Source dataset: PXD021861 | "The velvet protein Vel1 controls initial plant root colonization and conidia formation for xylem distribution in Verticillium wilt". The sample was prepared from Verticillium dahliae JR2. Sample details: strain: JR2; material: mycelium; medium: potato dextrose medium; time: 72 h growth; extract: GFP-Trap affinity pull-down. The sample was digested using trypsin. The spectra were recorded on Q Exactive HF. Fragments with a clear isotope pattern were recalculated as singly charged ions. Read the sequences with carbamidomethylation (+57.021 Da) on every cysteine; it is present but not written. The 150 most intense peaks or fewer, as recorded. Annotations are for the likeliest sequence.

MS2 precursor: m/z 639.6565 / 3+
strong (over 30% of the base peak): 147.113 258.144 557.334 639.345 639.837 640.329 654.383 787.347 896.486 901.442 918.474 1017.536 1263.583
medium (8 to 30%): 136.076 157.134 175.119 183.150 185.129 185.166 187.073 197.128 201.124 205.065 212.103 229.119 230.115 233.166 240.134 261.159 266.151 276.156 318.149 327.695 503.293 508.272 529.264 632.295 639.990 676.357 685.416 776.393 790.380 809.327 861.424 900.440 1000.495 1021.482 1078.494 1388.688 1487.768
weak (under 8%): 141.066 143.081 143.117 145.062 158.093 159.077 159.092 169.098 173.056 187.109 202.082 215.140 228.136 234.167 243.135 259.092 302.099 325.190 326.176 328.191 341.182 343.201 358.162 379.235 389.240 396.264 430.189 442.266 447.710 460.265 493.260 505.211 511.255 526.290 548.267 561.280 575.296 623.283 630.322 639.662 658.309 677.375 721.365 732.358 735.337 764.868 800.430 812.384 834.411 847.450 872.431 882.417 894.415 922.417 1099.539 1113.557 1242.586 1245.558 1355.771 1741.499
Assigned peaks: 654.383 y6; 147.113 y1; 258.144 y2-H2O; 1263.583 b12; 557.334 y5; 896.486 y9; 1487.768 y14; 276.156 y2; 809.327 b7; 266.151 int(PPA); 1078.494 b10; 529.264 b5; 1388.688 y13; 632.295 b12++; 1021.482 b9; 327.695 y6++; 639.662 prec+++; 379.235 int(PPAL); 173.056 b2; 894.415 a8; 658.309 b6; 302.099 b3; 389.240 y3; 764.868 b15++; 442.266 y4-H2O; 1245.558 b12-H2O; 430.189 b4; 511.255 b5-H2O; 228.136 int(VGA); 922.417 b8; 623.283 b12-H2O++; 145.062 a2
Best candidate: DGEKVEEIVGANPPALEK, carrying a sodium ion in place of a proton (+21.982 Da) at an undetermined site (probable)
Species: Verticillium dahliae
Precursor neutral mass: 1915.948 Da